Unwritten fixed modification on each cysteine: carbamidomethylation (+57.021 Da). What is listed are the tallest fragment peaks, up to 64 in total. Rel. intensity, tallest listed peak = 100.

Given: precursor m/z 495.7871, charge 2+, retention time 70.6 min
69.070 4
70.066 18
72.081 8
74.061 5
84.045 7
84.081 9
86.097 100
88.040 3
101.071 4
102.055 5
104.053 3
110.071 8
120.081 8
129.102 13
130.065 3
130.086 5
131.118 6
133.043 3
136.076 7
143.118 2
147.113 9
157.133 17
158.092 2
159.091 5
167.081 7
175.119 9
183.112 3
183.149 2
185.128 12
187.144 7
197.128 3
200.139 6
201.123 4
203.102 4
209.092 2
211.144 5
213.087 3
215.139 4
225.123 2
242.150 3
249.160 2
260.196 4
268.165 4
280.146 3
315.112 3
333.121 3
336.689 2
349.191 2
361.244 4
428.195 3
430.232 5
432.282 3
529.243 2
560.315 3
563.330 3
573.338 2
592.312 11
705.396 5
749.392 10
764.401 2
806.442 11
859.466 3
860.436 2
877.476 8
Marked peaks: [(147.113, "y1 +K"), (260.196, "y2 +L"), (361.244, "y3 +T"), (432.282, "y4 +A"), (592.312, "y5 +C"), (705.396, "y6 +L"), (806.442, "y7 +T"), (877.476, "y8 +A"), (185.128, "b2 +IA"), (129.102, "y1-H2O"), (130.086, "y1-NH3"), (859.466, "y8-H2O"), (268.165, "b3-H2O"), (157.133, "a2"), (187.144, "TL-CO internal"), (197.128, "TL-H2O internal"), (215.139, "TL internal"), (315.112, "CAT-H2O internal"), (333.121, "CAT internal"), (74.061, "immonium T"), (84.081, "immonium K-NH3"), (86.097, "immonium L/I"), (133.043, "immonium C(cam)")]
Leading candidate: IATLCATLK (confidence 0.99)
Mods: only the fixed ones; Monoisotopic mass: 989.5580 Da; Error: +1.7 ppm; Intensity explained: 57%; Bond coverage: 8 of 8; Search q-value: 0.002; Protein: Syntaxin-binding protein 1 (Stxbp1, O08599); Protein's organism: Mus musculus; Order not fixed by the main ion series: none

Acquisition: The sample was obtained from Mus musculus. Sample conditions: genotype: wild type. Enzyme used for proteolysis: trypsin. Acquisition details: instrument Q Exactive Plus, fragmentation HCD.